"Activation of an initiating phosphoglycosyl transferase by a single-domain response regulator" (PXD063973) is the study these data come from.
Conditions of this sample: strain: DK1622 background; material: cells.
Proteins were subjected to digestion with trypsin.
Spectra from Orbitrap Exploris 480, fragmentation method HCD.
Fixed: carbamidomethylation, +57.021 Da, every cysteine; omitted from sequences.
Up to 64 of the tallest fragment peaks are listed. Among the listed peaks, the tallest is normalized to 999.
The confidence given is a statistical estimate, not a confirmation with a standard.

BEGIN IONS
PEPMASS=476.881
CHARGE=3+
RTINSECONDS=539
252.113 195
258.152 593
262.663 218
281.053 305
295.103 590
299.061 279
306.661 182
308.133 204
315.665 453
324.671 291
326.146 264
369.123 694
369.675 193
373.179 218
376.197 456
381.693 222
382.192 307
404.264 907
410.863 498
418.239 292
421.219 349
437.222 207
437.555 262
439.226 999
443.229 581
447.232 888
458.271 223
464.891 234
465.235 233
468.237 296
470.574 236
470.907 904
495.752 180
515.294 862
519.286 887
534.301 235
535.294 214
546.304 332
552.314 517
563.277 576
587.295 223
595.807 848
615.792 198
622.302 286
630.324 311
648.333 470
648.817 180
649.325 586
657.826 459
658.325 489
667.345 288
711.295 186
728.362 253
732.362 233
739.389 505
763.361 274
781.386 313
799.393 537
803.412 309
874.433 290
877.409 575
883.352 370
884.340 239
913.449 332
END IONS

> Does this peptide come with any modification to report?
No, none to report.

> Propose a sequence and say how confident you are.
DGMGGHAAGEVASNR [high, 99%]

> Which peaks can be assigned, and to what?
376.20 is y3; 447.23 is y4; 546.30 is y5; 563.28 is y12^2; 658.33 is y6-NH3; 732.36 is y7; 803.41 is y8; 874.43 is y9; 883.35 is b10

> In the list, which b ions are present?
b10.